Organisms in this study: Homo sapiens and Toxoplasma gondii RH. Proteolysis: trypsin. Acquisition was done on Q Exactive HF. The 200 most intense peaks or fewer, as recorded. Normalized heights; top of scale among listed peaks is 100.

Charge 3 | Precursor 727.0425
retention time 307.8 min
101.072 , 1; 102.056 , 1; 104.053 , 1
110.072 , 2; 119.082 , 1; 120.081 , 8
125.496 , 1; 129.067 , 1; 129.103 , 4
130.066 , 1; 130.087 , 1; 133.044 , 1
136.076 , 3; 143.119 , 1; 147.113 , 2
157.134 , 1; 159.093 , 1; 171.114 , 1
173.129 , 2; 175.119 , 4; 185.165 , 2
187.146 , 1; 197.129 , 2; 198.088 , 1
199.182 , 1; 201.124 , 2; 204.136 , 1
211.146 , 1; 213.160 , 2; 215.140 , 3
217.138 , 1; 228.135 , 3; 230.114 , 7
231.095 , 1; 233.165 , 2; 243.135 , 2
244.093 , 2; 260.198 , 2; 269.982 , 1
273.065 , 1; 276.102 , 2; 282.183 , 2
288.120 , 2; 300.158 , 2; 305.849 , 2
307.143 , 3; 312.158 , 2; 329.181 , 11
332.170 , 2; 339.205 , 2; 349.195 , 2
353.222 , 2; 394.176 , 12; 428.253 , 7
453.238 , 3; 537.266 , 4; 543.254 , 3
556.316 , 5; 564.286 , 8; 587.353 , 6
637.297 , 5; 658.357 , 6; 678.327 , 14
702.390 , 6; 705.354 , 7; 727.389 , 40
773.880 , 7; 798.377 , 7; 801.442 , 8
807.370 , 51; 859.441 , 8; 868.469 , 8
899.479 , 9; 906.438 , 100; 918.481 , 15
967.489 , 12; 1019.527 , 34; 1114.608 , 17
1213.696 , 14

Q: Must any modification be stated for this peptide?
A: Yes, record carbamidomethylation on C18.

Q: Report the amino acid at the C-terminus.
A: Lysine, K.

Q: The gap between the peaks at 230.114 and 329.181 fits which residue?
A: The peaks are 99.067 apart, matching valine (V) with residue mass 99.068.

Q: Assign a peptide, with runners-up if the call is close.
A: TQVVQTIENFIVENGLSC[+57.0215]K (firm)

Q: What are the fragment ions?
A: 147.113 y1 +K | 307.143 y2 +C[+57.0215] | 394.176 y3 +S | 564.286 y5 +GL | 678.327 y6 +N | 807.370 y7 +E | 906.438 y8 +V | 1019.527 y9 +I | 705.354 y12²⁺ +ENF | 230.114 b2 +TQ | 329.181 b3 +V | 428.253 b4 +V | 556.316 b5 +Q | 899.479 b8 +TIE | 129.103 y1-H2O | 130.087 y1-NH3 | 312.158 b3-NH3 | 143.119 int. GL-CO | 171.114 int. GL | 173.129 int. LS-CO | 185.165 int. IV-CO | 187.146 int. TI-CO | 197.129 int. TI-H2O | 201.124 int. LS | 213.160 int. IV | 215.140 int. TI | 228.135 int. QV | 243.135 int. IE | 244.093 int. EN | 101.072 imm Q | 102.056 imm E | 120.081 imm F | 133.044 imm C(cam)